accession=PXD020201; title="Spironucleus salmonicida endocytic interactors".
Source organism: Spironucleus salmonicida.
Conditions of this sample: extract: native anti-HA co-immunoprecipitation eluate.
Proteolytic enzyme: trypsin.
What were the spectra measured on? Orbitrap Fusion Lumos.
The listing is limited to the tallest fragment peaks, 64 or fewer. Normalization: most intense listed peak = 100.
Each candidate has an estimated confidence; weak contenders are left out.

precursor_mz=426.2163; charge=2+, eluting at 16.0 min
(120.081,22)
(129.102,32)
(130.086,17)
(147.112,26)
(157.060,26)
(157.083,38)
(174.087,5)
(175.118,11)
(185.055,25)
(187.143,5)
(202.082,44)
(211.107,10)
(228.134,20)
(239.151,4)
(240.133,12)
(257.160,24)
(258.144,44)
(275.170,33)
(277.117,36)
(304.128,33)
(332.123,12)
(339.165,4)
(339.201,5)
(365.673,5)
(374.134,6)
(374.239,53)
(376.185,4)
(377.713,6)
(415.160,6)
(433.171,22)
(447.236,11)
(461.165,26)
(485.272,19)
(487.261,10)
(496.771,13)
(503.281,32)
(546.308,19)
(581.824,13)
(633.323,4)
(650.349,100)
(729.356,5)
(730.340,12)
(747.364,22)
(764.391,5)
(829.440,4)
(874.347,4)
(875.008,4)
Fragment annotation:
imm. F 120.081
y1-18 129.102
y1-17 130.086
y1 147.112
a2 174.087
b2-17 185.055
b2 202.082
internal VQ 228.134
y2-18 257.160
y2-17 258.144
y2 275.170
internal FE 277.117
b3-17 332.123
y3 374.239
internal FEV 376.185
b4-17 461.165
y4-18 485.272
y4 503.281
y5-17 633.323
y5 650.349
y6-17 747.364
y6 764.391
Possible identities:
1. SNFEVQK | confident, 99%
Modifications: none
Formula: C37H58N10O13
Theoretical neutral mass: 850.4185 Da
Intensity explained: 68%
Bonds covered: 6 of 6
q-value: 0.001
From protein: B-box zinc finger domain-containing protein (SS50377_14707, V6LNT3)
Protein positions: 130-136
Taxon: Spironucleus salmonicida
Order not shown by the fragments: none